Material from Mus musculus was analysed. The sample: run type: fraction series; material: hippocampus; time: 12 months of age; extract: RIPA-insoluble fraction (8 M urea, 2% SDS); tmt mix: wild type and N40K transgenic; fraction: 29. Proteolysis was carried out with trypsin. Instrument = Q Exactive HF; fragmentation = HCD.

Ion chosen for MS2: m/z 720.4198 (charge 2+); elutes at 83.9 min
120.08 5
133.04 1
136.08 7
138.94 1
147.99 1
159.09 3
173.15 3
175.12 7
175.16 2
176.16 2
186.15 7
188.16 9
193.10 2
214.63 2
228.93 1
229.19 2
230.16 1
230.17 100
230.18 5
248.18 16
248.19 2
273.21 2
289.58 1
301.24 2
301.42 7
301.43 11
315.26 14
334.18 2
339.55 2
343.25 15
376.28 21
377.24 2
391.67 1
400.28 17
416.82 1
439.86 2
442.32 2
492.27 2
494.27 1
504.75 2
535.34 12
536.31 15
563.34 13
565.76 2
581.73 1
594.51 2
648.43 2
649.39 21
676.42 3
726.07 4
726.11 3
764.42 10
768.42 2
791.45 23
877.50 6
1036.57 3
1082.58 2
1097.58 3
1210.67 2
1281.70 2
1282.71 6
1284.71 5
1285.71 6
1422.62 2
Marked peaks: {"133.04": "immonium C(cam)", "136.08": "immonium Y", "230.17": "whole tag", "315.26": "a1", "334.18": "int(GYL)", "343.25": "b1", "376.28": "y1", "400.28": "b2", "535.34": "a3", "536.31": "y2", "563.34": "b3", "648.43": "a4", "649.39": "y3", "676.42": "b4", "764.42": "y4", "791.45": "b5", "877.50": "y5", "1097.58": "y7"}
Leading candidate: [+229.1629]-LGYLDLC[+57.0215]K[+229.1629] (very strong, 99%)
Modified residues: a TMT 6/10/11-plex tag on the N-terminus, carbamidomethylation on C7 and a TMT 6/10/11-plex tag on K8
Molecular formula: C60[13C]8H112N12[15N]2O17S
Calculated monoisotopic mass: 1438.8260 Da
Error: -0.6 ppm
Bonds covered: 7 of 7
Species: Mus musculus
Precursor neutral mass: 1438.825 Da
Order not shown by the fragments: none